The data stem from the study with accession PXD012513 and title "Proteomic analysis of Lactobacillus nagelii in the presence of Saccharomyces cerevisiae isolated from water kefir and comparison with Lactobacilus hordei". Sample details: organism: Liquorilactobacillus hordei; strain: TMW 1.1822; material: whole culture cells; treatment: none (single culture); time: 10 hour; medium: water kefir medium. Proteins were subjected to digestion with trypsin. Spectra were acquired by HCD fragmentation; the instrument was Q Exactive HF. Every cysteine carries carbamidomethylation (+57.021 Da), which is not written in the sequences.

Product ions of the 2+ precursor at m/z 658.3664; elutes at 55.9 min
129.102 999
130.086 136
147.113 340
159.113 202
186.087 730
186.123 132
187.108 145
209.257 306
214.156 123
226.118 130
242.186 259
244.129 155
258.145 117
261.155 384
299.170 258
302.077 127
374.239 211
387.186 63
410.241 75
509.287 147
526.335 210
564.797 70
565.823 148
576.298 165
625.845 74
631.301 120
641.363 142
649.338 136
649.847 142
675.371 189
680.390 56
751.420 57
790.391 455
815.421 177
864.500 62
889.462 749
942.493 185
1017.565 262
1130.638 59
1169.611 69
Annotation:
m/z 129.102: y1-H2O
m/z 889.462: y8
m/z 186.087: b2
m/z 790.391: y7
m/z 261.155: y2
m/z 147.113: y1
m/z 1017.565: y9
m/z 242.186: int(LK)
m/z 299.170: b3
m/z 374.239: y3
m/z 526.335: b5
m/z 159.113: int(VS-CO)
m/z 675.371: y6
m/z 942.493: b9
m/z 576.298: y5
m/z 244.129: y2-NH3
m/z 565.823: y10²⁺
m/z 509.287: y9²⁺
m/z 187.108: int(VS)
m/z 641.363: b6
m/z 649.847: parent-NH3²⁺
m/z 130.086: y1-NH3
m/z 410.241: b4-NH3
m/z 1169.611: b11
m/z 387.186: y7-NH3²⁺
m/z 1130.638: y10
Peptide candidates:
1. ANLKVDVSDLNK: 99%
Mods: none; Formula: C56H98N16O20; Error: +3.0 ppm; Matched intensity: 80%; Bond coverage: 9 of 11; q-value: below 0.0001; Source protein: Peptide ABC transporter ATP-binding protein (BSQ49_09250, A0A3Q8CME6); Residues: 2-13; Protein's organism: Liquorilactobacillus hordei; Observed mass: 1314.718 Da; Stretches of unproven order: A1-N2, S8-D9